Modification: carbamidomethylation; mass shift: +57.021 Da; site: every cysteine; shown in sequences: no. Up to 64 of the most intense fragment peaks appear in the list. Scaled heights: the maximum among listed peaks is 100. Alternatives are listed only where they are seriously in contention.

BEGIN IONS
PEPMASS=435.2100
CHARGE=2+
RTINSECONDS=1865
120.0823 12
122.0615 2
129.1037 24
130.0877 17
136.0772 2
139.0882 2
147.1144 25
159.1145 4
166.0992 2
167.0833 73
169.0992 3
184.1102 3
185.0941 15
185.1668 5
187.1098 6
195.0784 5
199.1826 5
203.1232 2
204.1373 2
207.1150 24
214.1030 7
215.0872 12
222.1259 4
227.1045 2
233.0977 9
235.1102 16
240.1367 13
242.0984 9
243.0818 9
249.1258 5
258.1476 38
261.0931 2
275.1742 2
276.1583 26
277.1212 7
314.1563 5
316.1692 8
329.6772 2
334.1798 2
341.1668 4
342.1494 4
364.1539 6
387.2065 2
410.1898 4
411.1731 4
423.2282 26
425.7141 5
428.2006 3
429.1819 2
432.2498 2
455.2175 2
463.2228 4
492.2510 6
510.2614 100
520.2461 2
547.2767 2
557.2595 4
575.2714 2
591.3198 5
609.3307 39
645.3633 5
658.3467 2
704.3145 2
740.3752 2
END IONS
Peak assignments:
ion	m/z
immonium F	120.0823
y1-H2O	129.1037
y1-NH3	130.0877
y1	147.1144
int(VS-CO)	159.1145
int(VS-H2O)	169.0992
int(VS)	187.1098
int(SF-CO)	207.1150
int(SF)	235.1102
b2-H2O	242.0984
b2-NH3	243.0818
int(FE-CO)	249.1258
y2-H2O	258.1476
y2	276.1583
int(FE)	277.1212
int(VSF-H2O)	316.1692
int(VSF)	334.1798
b3-H2O	341.1668
b3-NH3	342.1494
int(SFE)	364.1539
y3	423.2282
precursor-H2O++	425.7141
b4-H2O	428.2006
b4-NH3	429.1819
int(VSFE)	463.2228
y4-H2O	492.2510
y4	510.2614
b5-H2O	575.2714
y5-H2O	591.3198
y5	609.3307
b6-H2O	704.3145
y6	740.3752
Peptide candidates: {"QMVSFEK picked at isotope +1": "likely", "Q[+0.9840]MVSFEK": "unlikely"}
Deamidation and a 13C precursor both add about 1 Da.
From protein: T-box transcription factor TBX20 (TBX20, Q9UMR3) | Residues: 199-205 | Organism: Homo sapiens | Measured neutral mass: 868.405 Da (M+1 peak)

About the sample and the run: Sample from Homo sapiens. The proteins underwent trypsin digestion. Fragmentation was carried out by HCD.